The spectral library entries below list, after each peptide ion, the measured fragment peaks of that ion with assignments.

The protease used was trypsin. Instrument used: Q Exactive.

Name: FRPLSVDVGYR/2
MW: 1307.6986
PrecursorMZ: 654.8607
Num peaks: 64
101.071 8
104.017 12
104.054 8
110.072 26
120.081 100 immonium F
129.103 33
130.086 7
136.076 43 immonium Y
147.059 13
147.113 16
157.134 7
158.093 8 y1-NH3+
159.092 7
165.102 6
173.129 11
175.119 53 y1+
183.113 9
185.165 7
197.129 7
200.140 49
201.124 15
207.113 11
214.082 23
228.135 57
232.093 8
235.108 9
245.131 10
263.070 11
280.097 54
287.151 54 b2-NH3+
292.129 9
294.127 29
295.146 10
299.172 8
304.129 7
304.177 28 b2+
316.166 8
317.183 9
322.122 38
327.168 15
345.177 7
357.192 6
358.178 7
361.185 7
361.244 7
375.203 63
378.179 14 y3-NH3+
396.193 13
427.158 11
444.222 55
494.274 69 y4+
503.279 7 y9++
572.315 27 y10-H2O++
646.357 7
685.402 31
713.438 8
795.403 12 y7+
815.443 53 b7+
832.470 45
917.471 14
963.509 37
971.531 10 b9+
1005.538 64 y9+
1073.565 8
Assignment confidence: 99%

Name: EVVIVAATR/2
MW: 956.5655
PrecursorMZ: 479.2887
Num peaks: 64
101.071 10
102.055 27 a1+
110.071 13
120.081 36
127.050 26
129.102 45
130.086 19
136.076 21
143.118 17
145.061 13
147.113 44
155.119 9
157.134 10
171.113 15
173.056 28
175.119 31 y1+
183.113 40
185.165 37
186.124 16
199.145 10
200.139 34
201.088 45
201.123 93 a2+
204.134 99
211.108 15 b2-H2O+
213.161 17
215.139 13
216.098 14
217.137 21
218.150 23
228.135 15
229.118 72 b2+
233.165 53
243.134 15
244.093 9
249.160 38
259.138 11 y2-NH3+
261.159 20
277.155 11
282.182 9
302.098 18
310.177 16 b3-H2O+
317.218 9
328.188 26 b3+
331.235 18
342.202 10
347.202 12 y3+
355.162 9
357.177 15
358.185 9
367.198 47
418.241 70 y4+
445.245 8
460.277 21
517.310 100 y5+
559.346 35
602.350 14
617.320 14
630.394 70 y6+
658.414 18
715.412 15
729.464 52 y7+
731.390 19
787.453 10
Assignment confidence: 90%

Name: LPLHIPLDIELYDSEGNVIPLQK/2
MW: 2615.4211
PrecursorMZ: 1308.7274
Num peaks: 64
101.072 3 immonium Q
110.072 12 immonium H
129.103 3 y1-H2O+
136.076 2 immonium Y
138.066 2
156.077 3
178.134 3
183.149 7 a2+
211.144 10 b2+
223.156 10 LH-CO internal
228.171 6
240.134 3
244.165 2
251.151 16 LH internal
257.161 8 y2-H2O+
258.145 11 y2-NH3+
269.161 5
275.171 13 y2+
306.218 3 b3-H2O+
324.228 2 b3+
326.171 3 PLD internal
339.203 15 PLQ internal
348.204 15 PLH internal
364.235 5 LHI internal
388.256 4 y3+
392.231 9
433.293 17 a4+
439.256 2 IPLD internal
461.288 67 b4+
467.297 3 y4-H2O+
468.286 3 y4-NH3+
485.309 100 y4+
505.316 7
529.352 2
546.377 35 a5+
568.302 4 PLDIE internal
574.372 57 b5+
598.394 12 y5+
681.382 5 PLDIEL internal
844.446 4
868.528 5 y8+
878.395 2
899.539 7 b8+
959.474 5
960.489 5 b17++
1010.025 4 b18++
1012.628 4 b9+
1084.603 8 y10+
1141.669 5 b10+
1147.597 2
1175.554 2
1199.632 3 y11+
1254.752 5 b11+
1346.616 4
1362.696 3 y12+
1417.797 3 b12+
1445.681 9
1532.841 4 b13+
1541.749 2
1558.769 8
1717.908 2 y15+
2019.057 4 b18+
2043.054 14 y18+
2132.135 5 b19+
Assignment confidence: 99%

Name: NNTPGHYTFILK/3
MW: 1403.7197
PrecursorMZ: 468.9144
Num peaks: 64
102.056 11
110.072 99 immonium H
120.081 86 immonium F
129.103 79 y1-H2O+
130.087 64 y1-NH3+
136.076 100 immonium Y
142.062 10
143.118 13
147.113 94 y1+
155.082 9 PG internal
156.077 14
167.046 13
171.077 10
171.113 16
175.119 50
183.113 9
184.072 31
188.103 9 NT-CO internal
195.040 14
195.088 11 GH internal
197.129 11
199.181 12
201.124 19
212.067 30 b2-NH3+
216.098 15 NT internal
217.134 9
218.646 19
229.094 25 b2+
241.645 16
242.148 22
242.187 10 y2-H2O+
244.093 10
249.124 10 TF internal
250.082 12
260.197 58 y2+
274.187 11
292.141 16 PGH internal
321.156 20
345.225 36
362.207 9 TFI internal
371.230 12
373.282 17 y3+
461.263 37 y7++
482.284 20
483.288 25
489.774 24 y8++
490.244 22
505.236 24
520.352 18 y4+
538.303 53 y9++
563.302 10
595.304 17
603.327 19
618.320 19
621.397 19 y5+
637.336 10 y11-NH3++
673.396 15
694.378 10
703.318 18 PGHYTF internal
708.364 11
766.397 10
784.462 26 y6+
816.406 18
823.418 25
Assignment confidence: 99%